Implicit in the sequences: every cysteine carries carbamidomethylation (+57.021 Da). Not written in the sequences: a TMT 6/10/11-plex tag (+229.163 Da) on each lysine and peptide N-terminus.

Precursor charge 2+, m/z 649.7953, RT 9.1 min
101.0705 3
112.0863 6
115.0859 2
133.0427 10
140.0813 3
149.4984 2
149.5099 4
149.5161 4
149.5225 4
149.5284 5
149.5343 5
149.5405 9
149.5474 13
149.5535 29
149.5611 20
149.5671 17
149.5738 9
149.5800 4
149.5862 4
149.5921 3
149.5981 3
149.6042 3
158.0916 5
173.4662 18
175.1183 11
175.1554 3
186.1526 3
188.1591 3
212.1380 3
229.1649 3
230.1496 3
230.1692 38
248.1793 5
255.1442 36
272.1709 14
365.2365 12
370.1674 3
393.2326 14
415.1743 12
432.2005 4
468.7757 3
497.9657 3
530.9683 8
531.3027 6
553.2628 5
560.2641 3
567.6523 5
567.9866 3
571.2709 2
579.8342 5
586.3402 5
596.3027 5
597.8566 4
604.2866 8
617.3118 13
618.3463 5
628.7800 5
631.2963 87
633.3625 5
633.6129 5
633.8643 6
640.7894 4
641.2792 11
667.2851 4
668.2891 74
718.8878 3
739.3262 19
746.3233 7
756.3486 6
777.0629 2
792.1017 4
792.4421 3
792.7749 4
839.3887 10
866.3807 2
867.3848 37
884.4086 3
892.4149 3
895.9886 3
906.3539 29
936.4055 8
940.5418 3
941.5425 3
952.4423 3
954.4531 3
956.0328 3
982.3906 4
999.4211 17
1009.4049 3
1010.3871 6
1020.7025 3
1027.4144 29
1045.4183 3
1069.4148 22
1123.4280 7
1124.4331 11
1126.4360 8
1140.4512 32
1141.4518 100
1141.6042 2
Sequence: YCDAQCPR (99%)
Modifications: only the fixed ones | Precursor mass error: +1.1 ppm | Explained intensity: 49% | Backbone bonds with an ion: 7 of 7 | Protein: Glucanase (CTHT_0031000, G0S477) | Organism: Chaetomium thermophilum | Peptide ends: one end was not made by the enzyme | Stretches of unproven order: none
Interpreted peaks:
  101.0705 imm. Q
  112.0863 imm. R-NH3
  133.0427 imm. C(cam)
  158.0916 y1-NH3
  175.1183 y1
  230.1692 tag ion
  255.1442 y2-NH3
  272.1709 y2
  365.2365 a1
  393.2326 b1
  415.1743 y3-NH3
  432.2005 y3
  553.2628 b2
  560.2641 y4
  631.2963 y5
  640.7894 p-H2O²⁺
  641.2792 p-NH3²⁺
  668.2891 b3
  739.3262 b4
  746.3233 y6
  839.3887 a5
  867.3848 b5
  906.3539 y7
  999.4211 a6
  1009.4049 b6-H2O
  1010.3871 b6-NH3
  1027.4144 b6

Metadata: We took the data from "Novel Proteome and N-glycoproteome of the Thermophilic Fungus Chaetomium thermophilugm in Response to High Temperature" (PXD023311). Taxonomy: Thermochaetoides thermophila. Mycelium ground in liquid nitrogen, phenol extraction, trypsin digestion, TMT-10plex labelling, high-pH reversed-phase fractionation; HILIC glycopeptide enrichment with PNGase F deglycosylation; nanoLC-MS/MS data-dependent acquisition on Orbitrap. Sample details: strain: CGMCC 3.17990; material: mycelium; medium: CCM medium; time: 3 days growth; temperature: 30, 50 and 55 °C mixed in one TMT set; fraction: 11. Digestion protease: trypsin. Instrument: Q Exactive Plus; fragmentation: HCD.